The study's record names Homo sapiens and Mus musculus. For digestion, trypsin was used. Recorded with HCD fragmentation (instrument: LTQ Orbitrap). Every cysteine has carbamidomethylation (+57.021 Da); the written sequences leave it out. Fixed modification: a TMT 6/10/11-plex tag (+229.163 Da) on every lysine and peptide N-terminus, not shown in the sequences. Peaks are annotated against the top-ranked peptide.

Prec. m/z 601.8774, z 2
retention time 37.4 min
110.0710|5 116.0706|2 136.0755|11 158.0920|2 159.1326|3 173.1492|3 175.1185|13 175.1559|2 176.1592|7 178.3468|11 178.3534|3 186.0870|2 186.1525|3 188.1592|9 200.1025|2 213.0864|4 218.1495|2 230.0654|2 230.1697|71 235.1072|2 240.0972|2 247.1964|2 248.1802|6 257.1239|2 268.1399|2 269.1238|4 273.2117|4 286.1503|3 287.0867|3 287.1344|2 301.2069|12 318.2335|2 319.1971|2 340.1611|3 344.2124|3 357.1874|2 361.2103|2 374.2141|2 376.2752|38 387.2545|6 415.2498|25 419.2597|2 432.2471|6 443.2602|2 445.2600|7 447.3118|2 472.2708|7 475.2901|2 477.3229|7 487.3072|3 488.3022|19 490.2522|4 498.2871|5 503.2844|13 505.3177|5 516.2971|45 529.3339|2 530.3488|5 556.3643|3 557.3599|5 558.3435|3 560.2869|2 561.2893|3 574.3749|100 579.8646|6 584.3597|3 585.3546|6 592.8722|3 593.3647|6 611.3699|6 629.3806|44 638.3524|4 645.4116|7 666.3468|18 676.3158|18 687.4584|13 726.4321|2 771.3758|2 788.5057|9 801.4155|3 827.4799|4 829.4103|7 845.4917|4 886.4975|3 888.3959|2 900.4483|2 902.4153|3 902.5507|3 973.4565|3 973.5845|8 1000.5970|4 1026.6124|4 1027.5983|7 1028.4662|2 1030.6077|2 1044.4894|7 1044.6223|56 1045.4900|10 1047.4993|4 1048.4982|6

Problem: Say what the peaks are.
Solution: 376.2752: y1 +K | 477.3229: y2 +T | 574.3749: y3 +P | 687.4584: y4 +I | 788.5057: y5 +T | 344.2124: b1 +N | 415.2498: b2 +A | 516.2971: b3 +T | 629.3806: b4 +I | 726.4321: b5 +P | 827.4799: b6 +T | 556.3643: y3-H2O | 498.2871: b3-H2O | 611.3699: b4-H2O | 387.2545: a2 | 488.3022: a3 | 592.8722: p-H2O²⁺ | 593.3647: p-NH3²⁺ | 230.1697: whole tag

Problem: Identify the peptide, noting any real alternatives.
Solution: NATIPTK (confidence 99%)

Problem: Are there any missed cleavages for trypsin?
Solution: None.

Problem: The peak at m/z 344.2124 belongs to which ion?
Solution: m/z 344.2124 is due to b1, that is, the first residue (N), charge 1+.